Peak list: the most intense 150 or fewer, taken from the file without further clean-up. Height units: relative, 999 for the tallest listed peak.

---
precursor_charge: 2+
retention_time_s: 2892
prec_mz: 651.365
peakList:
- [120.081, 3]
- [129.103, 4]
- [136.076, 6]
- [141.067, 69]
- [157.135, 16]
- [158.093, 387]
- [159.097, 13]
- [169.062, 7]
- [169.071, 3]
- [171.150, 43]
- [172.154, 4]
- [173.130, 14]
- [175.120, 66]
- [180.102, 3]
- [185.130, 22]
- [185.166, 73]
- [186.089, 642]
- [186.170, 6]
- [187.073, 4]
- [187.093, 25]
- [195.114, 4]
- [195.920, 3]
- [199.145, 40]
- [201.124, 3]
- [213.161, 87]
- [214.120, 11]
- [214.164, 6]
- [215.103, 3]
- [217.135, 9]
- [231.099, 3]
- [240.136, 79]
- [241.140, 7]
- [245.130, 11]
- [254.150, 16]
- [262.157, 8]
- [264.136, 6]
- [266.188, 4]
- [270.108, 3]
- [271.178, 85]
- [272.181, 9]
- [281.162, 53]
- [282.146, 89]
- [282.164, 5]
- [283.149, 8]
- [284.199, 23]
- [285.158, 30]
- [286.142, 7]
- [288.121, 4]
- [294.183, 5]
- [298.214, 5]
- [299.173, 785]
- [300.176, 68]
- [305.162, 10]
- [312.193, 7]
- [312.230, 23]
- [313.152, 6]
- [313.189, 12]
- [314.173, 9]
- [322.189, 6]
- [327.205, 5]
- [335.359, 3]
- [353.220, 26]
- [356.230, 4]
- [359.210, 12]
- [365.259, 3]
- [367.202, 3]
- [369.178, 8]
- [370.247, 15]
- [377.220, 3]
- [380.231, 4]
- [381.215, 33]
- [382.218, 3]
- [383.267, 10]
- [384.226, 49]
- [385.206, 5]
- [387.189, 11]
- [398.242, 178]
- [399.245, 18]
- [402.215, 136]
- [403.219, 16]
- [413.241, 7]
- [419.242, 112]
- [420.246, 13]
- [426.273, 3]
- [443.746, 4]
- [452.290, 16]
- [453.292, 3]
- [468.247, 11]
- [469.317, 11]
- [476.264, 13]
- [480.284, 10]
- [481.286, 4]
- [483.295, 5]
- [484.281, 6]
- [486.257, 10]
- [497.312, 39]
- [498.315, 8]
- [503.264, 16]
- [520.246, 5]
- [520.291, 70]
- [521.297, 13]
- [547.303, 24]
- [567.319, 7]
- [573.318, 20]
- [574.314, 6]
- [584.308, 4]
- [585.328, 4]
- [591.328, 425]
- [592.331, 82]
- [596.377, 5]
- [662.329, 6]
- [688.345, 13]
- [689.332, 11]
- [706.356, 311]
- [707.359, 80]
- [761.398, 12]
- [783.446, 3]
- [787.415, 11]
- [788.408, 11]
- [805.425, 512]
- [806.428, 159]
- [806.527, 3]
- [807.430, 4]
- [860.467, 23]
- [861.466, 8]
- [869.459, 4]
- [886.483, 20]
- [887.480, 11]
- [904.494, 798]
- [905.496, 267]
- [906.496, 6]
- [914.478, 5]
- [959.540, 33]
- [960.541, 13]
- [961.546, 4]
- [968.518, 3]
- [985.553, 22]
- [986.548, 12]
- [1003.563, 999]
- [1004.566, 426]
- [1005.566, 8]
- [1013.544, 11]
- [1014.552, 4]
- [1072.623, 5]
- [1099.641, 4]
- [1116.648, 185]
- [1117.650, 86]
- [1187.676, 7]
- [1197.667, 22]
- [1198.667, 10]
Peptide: NAIVVVDATPFR (confidence 99%)
Modified residues: none
Monoisotopic mass: 1300.7139 Da
Share of listed intensity explained: 92%
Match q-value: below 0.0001
Measured neutral mass: 1300.715 Da
Residues the ladder does not order: none
Peaks accounted for: 120.081: imm(F); 157.135: internal AI-CO; 158.093: a2; 159.097: a2 isotope; 169.062: b2-NH3; 171.150: internal VV-CO; 172.154: internal VV-CO isotope; 175.120: y1; 185.130: internal AI; 185.166: internal IV-CO; 186.089: b2; 186.170: internal IV-CO isotope; 187.073: internal DA; 187.093: b2 isotope; 199.145: internal VV; 213.161: internal IV; 214.164: internal IV isotope; 215.103: internal VD; 217.135: internal PF-CO; 245.130: internal PF; 270.108: internal DAT-H2O; 271.178: a3; 272.181: a3 isotope; 281.162: b3-H2O; 282.146: b3-NH3; 282.164: b3-H2O isotope; 283.149: b3-NH3 isotope; 284.199: internal AIV; 286.142: internal VDA; 288.121: internal DAT; 298.214: internal VVV; 299.173: b3; 300.176: b3 isotope; 305.162: y2-NH3; 312.230: internal IVV; 314.173: internal VVD; 322.189: y2; 370.247: a4; 380.231: b4-H2O; 381.215: b4-NH3; 382.218: b4-NH3 isotope; 383.267: internal AIVV; 387.189: internal VDAT; 398.242: b4; 399.245: b4 isotope; 402.215: y3-NH3; 403.219: y3-NH3 isotope; 413.241: internal VVVD; 419.242: y3; 420.246: y3 isotope; 443.746: y8-H2O 2+; 469.317: a5; 480.284: b5-NH3; 481.286: b5-NH3 isotope; 497.312: b5; 498.315: b5 isotope; 503.264: y4-NH3; 520.291: y4; 521.297: y4 isotope; 573.318: y5-H2O; 591.328: y5; 592.331: y5 isotope; 596.377: b6; 688.345: y6-H2O; 689.332: y6-NH3; 706.356: y6; 707.359: y6 isotope; 787.415: y7-H2O; 805.425: y7; 806.428: y7 isotope; 807.430: y7 2nd isotope; 886.483: y8-H2O; 887.480: y8-H2O isotope; 904.494: y8; 905.496: y8 isotope; 906.496: y8 2nd isotope; 985.553: y9-H2O; 986.548: y9-H2O isotope; 1003.563: y9; 1004.566: y9 isotope; 1005.566: y9 2nd isotope; 1116.648: y10; 1117.650: y10 isotope; 1187.676: y11

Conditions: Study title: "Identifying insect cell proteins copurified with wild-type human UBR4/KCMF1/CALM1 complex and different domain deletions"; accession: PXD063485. Material from Trichoplusia ni was analysed. Experimental condition: strain: High Five cells; material: purified recombinant human UBR4/KCMF1/CALM1 complex with copurified insect proteins; extract: HisTrap affinity and size-exclusion purification. Cleavage enzyme: trypsin. The instrument in this experiment was Orbitrap Exploris 480; ions were fragmented by HCD.